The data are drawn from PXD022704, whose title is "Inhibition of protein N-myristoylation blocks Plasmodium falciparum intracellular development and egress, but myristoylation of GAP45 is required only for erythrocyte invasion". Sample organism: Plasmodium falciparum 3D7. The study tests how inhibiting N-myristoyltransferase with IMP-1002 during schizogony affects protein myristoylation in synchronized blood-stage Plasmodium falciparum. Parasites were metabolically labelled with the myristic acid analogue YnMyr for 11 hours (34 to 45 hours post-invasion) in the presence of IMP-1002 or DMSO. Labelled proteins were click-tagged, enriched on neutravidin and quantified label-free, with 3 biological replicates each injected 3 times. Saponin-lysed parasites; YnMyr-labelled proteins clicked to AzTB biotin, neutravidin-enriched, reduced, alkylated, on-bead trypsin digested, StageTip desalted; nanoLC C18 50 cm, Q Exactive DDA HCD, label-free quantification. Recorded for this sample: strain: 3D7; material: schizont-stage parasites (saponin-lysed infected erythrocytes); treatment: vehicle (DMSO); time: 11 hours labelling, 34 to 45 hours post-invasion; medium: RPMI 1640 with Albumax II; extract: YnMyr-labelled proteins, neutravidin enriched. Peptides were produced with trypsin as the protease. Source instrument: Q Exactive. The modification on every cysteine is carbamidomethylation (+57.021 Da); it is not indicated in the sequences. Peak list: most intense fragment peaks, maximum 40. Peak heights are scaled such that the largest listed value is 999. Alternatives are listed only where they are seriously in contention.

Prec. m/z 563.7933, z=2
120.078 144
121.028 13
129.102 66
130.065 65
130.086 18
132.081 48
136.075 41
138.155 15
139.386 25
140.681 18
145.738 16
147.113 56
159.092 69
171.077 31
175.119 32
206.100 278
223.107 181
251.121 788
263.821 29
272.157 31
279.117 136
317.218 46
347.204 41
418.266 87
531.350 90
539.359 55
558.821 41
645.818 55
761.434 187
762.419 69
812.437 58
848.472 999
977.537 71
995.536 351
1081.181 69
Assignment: MFSTELTGLK
Reliability: 99%
Next best: none close
Modifications: none
Precursor error: -1.7 ppm
From protein: Parasite-infected erythrocyte surface protein (PF3D7_0103900, Q8I2A1)
Species: Plasmodium falciparum
Annotated peaks: 848.472 is y8, 251.121 is a2, 995.536 is y9, 761.434 is y7, 279.117 is b2, 531.350 is y5, 418.266 is y4, 977.537 is y9-H2O, 129.102 is y1-H2O, 147.113 is y1, 317.218 is y3, 130.086 is y1-NH3